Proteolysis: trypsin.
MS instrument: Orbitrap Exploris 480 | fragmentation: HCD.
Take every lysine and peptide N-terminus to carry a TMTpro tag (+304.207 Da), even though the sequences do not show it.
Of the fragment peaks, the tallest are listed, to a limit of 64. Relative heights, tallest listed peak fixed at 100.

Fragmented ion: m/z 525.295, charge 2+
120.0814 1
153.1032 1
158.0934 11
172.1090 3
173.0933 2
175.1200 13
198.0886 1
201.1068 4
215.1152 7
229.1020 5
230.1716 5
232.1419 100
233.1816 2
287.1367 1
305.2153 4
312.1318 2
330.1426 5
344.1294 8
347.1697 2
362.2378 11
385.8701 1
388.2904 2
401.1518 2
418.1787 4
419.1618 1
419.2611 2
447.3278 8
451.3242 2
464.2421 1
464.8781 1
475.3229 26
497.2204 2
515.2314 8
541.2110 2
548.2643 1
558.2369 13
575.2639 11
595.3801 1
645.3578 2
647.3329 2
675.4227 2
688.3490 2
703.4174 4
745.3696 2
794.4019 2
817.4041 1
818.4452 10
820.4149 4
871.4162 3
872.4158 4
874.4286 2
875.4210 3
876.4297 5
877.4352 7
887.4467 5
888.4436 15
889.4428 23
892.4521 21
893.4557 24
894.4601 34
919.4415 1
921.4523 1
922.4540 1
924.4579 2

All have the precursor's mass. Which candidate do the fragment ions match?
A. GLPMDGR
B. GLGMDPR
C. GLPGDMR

GLPMDGR, labeled A. b and y ion matches: 9 for A, 5 for B and 5 for C.

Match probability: 0.95
Assignments: 175.12 (y1), 232.14 (y2), 347.17 (y3), 575.26 (y5), 688.35 (y6), 362.24 (b1), 475.32 (b2), 703.42 (b4), 818.45 (b5), 158.09 (y1-NH3), 215.12 (y2-NH3), 330.14 (y3-NH3), 558.24 (y5-NH3), 447.33 (a2), 675.42 (a4), 201.11 (internal PM-CO), 229.10 (internal PM), 344.13 (internal PMD), 401.15 (internal PMDG), 305.22 (cleaved tag)